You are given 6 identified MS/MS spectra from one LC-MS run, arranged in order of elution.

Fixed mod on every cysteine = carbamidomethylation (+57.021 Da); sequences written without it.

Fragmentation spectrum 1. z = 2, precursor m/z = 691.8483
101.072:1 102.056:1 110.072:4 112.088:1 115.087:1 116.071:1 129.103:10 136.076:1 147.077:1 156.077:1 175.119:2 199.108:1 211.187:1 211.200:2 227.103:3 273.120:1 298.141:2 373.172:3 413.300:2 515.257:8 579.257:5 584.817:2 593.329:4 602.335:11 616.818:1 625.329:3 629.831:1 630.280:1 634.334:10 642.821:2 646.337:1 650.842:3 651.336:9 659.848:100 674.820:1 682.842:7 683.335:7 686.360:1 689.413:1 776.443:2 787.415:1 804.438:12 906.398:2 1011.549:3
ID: KKRFEDM[+15.9949]AARD (prob. 90%)
Elemental formula: C57H95N19O19S
Calculated monoisotopic mass: 1381.6772 Da
Matched intensity: 65%
Peak annotations: 579.26 (y5+) | 413.30 (b3+) | 689.41 (b5+) | 804.44 (b6+) | 625.33 (b10++) | 273.12 (y2-NH3+) | 515.26 (y5-CH4SO+) | 906.40 (y8-CH4SO+) | 787.42 (b6-NH3+) | 616.82 (b10-NH3++) | 776.44 (a6+) | 659.85 (parent-CH4SO++) | 682.84 (parent-H2O++) | 683.34 (parent-NH3++) | 102.06 (imm E) | 112.09 (imm R-NH3)

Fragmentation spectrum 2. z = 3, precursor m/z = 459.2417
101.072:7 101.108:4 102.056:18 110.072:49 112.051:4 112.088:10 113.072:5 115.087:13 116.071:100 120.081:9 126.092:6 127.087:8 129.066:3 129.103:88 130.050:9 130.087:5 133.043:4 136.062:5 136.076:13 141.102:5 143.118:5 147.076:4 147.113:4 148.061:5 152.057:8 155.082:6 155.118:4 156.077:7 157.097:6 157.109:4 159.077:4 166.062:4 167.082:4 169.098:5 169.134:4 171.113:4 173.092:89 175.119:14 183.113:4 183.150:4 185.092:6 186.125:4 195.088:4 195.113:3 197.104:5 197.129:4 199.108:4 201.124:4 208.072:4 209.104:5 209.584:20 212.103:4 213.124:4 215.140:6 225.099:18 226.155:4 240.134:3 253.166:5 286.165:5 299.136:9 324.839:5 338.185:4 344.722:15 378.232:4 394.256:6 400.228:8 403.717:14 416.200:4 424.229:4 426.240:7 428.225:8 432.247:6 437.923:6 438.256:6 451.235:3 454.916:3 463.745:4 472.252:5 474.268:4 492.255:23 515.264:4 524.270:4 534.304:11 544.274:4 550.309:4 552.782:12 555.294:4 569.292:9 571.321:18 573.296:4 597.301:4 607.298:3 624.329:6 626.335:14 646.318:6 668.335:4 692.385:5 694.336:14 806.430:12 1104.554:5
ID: KAAAAHAANPSGGVGP (prob. 90%)
Elemental formula: C58H94N20O19
Calculated monoisotopic mass: 1374.7004 Da
Matched intensity: 35%
Peak annotations: 116.07 (y1+) | 173.09 (y2+) | 550.31 (b6+) | 692.39 (b8+) | 806.43 (b9+) | 403.72 (b9++) | 524.27 (b12++) | 1104.55 (b13+) | 552.78 (b13++) | 155.08 (y2-H2O+) | 183.11 (b2-NH3+) | 253.17 (b3-H2O+) | 127.09 (b3-H2O++) | 338.19 (b8-NH3++) | 515.26 (b12-H2O++) | 544.27 (b13-NH3++) | 101.11 (a1+) | 299.14 (NPS internal) | 110.07 (imm H)

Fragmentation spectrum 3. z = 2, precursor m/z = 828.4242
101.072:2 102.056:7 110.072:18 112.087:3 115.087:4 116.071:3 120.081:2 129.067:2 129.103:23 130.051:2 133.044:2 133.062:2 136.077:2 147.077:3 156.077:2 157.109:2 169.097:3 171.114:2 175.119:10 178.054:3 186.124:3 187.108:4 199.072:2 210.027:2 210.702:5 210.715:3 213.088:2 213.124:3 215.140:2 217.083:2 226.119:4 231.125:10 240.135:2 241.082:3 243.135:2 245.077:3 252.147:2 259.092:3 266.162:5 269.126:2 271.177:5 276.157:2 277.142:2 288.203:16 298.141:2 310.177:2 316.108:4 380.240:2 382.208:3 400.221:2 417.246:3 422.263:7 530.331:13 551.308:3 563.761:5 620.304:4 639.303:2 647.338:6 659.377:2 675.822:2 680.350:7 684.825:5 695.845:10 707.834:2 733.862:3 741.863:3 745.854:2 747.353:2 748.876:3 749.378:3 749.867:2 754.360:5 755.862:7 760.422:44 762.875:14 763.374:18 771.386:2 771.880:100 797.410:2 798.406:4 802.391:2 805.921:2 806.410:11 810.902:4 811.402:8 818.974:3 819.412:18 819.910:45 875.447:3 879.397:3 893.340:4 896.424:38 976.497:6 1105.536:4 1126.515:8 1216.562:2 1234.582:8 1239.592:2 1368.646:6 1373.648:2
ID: KHREETDTELERL (prob. 99%)
Elemental formula: C68H114N22O26
Calculated monoisotopic mass: 1654.8275 Da
Matched intensity: 55%
Peak annotations: 288.20 (y2+) | 417.25 (y3+) | 530.33 (y4+) | 659.38 (y5+) | 760.42 (y6+) | 875.45 (y7+) | 976.50 (y8+) | 1105.54 (y9+) | 1234.58 (y10+) | 695.85 (y11++) | 266.16 (b2+) | 422.26 (b3+) | 551.31 (b4+) | 680.35 (b5+) | 896.42 (b7+) | 1126.52 (b9+) | 563.76 (b9++) | 1239.59 (b10+) | 620.30 (b10++) | 1368.65 (b11+) | 684.83 (b11++) | 762.88 (b12++) | 271.18 (y2-NH3+) | 400.22 (y3-NH3+) | 1216.56 (y10-H2O+) | 1373.65 (y11-NH3+) | 755.86 (y12-NH3++) | 879.40 (b7-NH3+) | 675.82 (b11-H2O++) | 754.36 (b12-NH3++) | 819.41 (parent-H2O++) | 819.91 (parent-NH3++) | 199.07 (TD-H2O internal) | 215.14 (EL-CO internal) | 217.08 (TD internal) | 241.08 (EE-H2O internal) | 243.14 (EL internal) | 259.09 (EE internal) | 102.06 (imm E) | 110.07 (imm H) | 112.09 (imm R-NH3) | 763.37 (b12++ M+1)

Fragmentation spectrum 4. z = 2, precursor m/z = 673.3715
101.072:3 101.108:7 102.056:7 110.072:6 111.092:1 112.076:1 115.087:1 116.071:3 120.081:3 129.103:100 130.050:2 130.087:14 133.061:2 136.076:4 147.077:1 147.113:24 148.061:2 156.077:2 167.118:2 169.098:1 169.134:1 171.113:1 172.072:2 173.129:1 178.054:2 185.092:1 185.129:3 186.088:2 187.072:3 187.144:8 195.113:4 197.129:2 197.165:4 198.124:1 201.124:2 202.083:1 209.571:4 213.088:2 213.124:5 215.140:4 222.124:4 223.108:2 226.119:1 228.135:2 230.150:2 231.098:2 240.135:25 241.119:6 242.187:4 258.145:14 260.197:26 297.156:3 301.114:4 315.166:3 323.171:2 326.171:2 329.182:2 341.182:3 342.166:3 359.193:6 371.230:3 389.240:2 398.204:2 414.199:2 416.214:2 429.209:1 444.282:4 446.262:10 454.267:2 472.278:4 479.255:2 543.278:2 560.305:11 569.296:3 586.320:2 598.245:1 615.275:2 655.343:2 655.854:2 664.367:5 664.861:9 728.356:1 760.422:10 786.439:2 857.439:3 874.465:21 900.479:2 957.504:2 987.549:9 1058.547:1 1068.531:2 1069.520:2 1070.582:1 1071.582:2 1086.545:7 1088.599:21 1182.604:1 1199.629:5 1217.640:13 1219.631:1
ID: KETINSLNGELK (prob. 99%)
Elemental formula: C57H100N16O21
Calculated monoisotopic mass: 1344.7249 Da
Matched intensity: 84%
Peak annotations: 147.11 (y1+) | 260.20 (y2+) | 389.24 (y3+) | 446.26 (y4+) | 560.31 (y5+) | 760.42 (y7+) | 874.47 (y8+) | 987.55 (y9+) | 1088.60 (y10+) | 1217.64 (y11+) | 258.15 (b2+) | 359.19 (b3+) | 472.28 (b4+) | 586.32 (b5+) | 786.44 (b7+) | 900.48 (b8+) | 957.50 (b9+) | 479.26 (b9++) | 1086.55 (b10+) | 1199.63 (b11+) | 129.10 (y1-H2O+) | 130.09 (y1-NH3+) | 242.19 (y2-H2O+) | 371.23 (y3-H2O+) | 543.28 (y5-NH3+) | 857.44 (y8-NH3+) | 1070.58 (y10-H2O+) | 240.14 (b2-H2O+) | 241.12 (b2-NH3+) | 341.18 (b3-H2O+) | 342.17 (b3-NH3+) | 454.27 (b4-H2O+) | 569.30 (b5-NH3+) | 655.34 (b6-H2O+) | 1068.53 (b10-H2O+) | 1069.52 (b10-NH3+) | 1182.60 (b11-NH3+) | 101.11 (a1+) | 230.15 (a2+) | 444.28 (a4+) | 1058.55 (a10+) | 664.37 (parent-H2O++) | 664.86 (parent-NH3++) | 172.07 (NG internal) | 173.13 (SL-CO internal) | 187.07 (GE internal) | 187.14 (TI-CO internal) | 197.13 (TI-H2O internal) | 201.12 (SL internal) | 202.08 (NS internal) | 213.09 (ET-H2O internal) | 215.14 (TI internal) | 228.14 (IN internal) | 231.10 (ET internal) | 297.16 (INS-H2O internal) | 301.11 (NGE internal) | 315.17 (INS internal) | 329.18 (TIN internal) | 414.20 (LNGE internal) | 416.21 (TINS internal) | 429.21 (NSLN internal) | 102.06 (imm E)

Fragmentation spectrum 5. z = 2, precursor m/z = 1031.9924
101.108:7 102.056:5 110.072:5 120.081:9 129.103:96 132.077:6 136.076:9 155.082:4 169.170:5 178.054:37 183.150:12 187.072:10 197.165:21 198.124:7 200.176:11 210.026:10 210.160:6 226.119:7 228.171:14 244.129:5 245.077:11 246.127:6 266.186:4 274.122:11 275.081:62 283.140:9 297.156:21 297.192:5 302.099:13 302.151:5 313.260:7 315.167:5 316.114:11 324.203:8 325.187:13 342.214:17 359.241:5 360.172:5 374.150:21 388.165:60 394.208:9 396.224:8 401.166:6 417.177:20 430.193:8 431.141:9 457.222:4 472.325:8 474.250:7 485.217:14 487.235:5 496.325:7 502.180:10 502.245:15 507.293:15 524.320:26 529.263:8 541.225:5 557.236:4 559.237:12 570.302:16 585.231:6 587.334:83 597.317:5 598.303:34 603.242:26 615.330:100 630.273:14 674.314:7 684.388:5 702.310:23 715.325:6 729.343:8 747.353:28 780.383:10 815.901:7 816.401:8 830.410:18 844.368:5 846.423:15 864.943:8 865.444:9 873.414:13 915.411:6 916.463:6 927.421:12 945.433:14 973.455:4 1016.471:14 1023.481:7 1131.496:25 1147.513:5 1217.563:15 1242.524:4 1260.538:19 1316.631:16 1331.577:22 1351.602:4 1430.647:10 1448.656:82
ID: KVNCIPGFDGEVKDADEAV (prob. 99%)
Elemental formula: C88H139N23O32S
Calculated monoisotopic mass: 2061.9677 Da
Matched intensity: 51%
Peak annotations: 747.35 (y7+) | 846.42 (y8+) | 1147.51 (y11+) | 1351.60 (y13+) | 1448.66 (y14+) | 228.17 (b2+) | 342.21 (b3+) | 502.25 (b4+) | 615.33 (b5+) | 1217.56 (b11+) | 1316.63 (b12+) | 780.38 (b14++) | 815.90 (b15++) | 873.41 (b16++) | 973.46 (b18++) | 729.34 (y7-H2O+) | 1430.65 (y14-H2O+) | 210.16 (b2-H2O+) | 324.20 (b3-H2O+) | 325.19 (b3-NH3+) | 485.22 (b4-NH3+) | 597.32 (b5-H2O+) | 598.30 (b5-NH3+) | 101.11 (a1+) | 200.18 (a2+) | 474.25 (a4+) | 587.33 (a5+) | 1023.48 (parent-NH3++) | 302.10 (DGE internal) | 302.15 (PGF internal) | 315.17 (KDA internal) | 316.11 (ADE internal) | 374.15 (VNC internal) | 388.17 (NCI internal) | 401.17 (DGEV internal) | 417.18 (PGFD internal) | 430.19 (KDAD internal) | 431.14 (DADE internal) | 487.24 (VNCI internal) | 603.24 (PGFDGE internal) | 102.06 (imm E) | 120.08 (imm F) | 816.40 (b15++ M+1)

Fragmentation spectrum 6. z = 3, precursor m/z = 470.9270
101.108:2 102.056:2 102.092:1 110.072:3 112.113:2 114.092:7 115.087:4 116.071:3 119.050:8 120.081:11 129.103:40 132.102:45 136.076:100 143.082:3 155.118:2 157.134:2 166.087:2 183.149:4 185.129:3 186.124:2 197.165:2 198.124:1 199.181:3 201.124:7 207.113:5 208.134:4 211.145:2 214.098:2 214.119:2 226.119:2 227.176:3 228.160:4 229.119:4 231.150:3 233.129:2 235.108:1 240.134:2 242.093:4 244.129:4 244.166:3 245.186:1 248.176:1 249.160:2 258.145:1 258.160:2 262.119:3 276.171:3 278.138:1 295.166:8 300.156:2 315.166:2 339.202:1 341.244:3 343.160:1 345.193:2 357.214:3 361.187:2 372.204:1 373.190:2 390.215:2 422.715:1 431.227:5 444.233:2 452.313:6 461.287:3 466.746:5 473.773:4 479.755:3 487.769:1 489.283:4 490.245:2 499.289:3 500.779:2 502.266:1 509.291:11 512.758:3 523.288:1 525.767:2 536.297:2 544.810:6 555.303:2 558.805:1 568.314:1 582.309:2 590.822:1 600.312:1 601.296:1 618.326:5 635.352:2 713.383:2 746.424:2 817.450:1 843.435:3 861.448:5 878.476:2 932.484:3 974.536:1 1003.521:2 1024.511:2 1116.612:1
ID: KFNVEKDIAAYI (prob. 99%)
Elemental formula: C66H103N15O19
Calculated monoisotopic mass: 1409.7555 Da
Matched intensity: 60%
Peak annotations: 132.10 (y1+) | 295.17 (y2+) | 276.17 (b2+) | 390.22 (b3+) | 489.28 (b4+) | 618.33 (b5+) | 746.42 (b6+) | 861.45 (b7+) | 431.23 (b7++) | 974.54 (b8+) | 487.77 (b8++) | 523.29 (b9++) | 1116.61 (b10+) | 558.81 (b10++) | 114.09 (y1-H2O+) | 258.16 (b2-H2O+) | 372.20 (b3-H2O+) | 373.19 (b3-NH3+) | 600.31 (b5-H2O+) | 601.30 (b5-NH3+) | 843.44 (b7-H2O+) | 422.72 (b7-NH3++) | 101.11 (a1+) | 248.18 (a2+) | 461.29 (a4+) | 115.09 (AA-CO internal) | 143.08 (AA internal) | 157.13 (IA-CO internal) | 185.13 (IA internal) | 186.12 (NV-CO internal) | 201.12 (VE-CO internal) | 207.11 (AY-CO internal) | 214.12 (NV internal) | 229.12 (VE internal) | 235.11 (AY internal) | 240.13 (EK-H2O internal) | 244.13 (KD internal) | 258.15 (EK internal) | 262.12 (FN internal) | 300.16 (DIA internal) | 339.20 (VEK-H2O internal) | 343.16 (NVE internal) | 357.21 (VEK internal) | 361.19 (FNV internal) | 102.06 (imm E) | 120.08 (imm F) | 136.08 (imm Y)

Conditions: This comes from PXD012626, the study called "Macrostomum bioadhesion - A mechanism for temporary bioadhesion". Organism of origin: Macrostomum lignano. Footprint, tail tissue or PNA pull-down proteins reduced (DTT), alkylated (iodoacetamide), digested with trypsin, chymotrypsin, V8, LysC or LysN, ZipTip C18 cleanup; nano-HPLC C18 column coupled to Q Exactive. Recorded for this sample: strain: DV1; material: tail tissue; extract: deglycosylated. Proteins were subjected to digestion with Lys-N. Instrument: Q Exactive (fragmentation by HCD).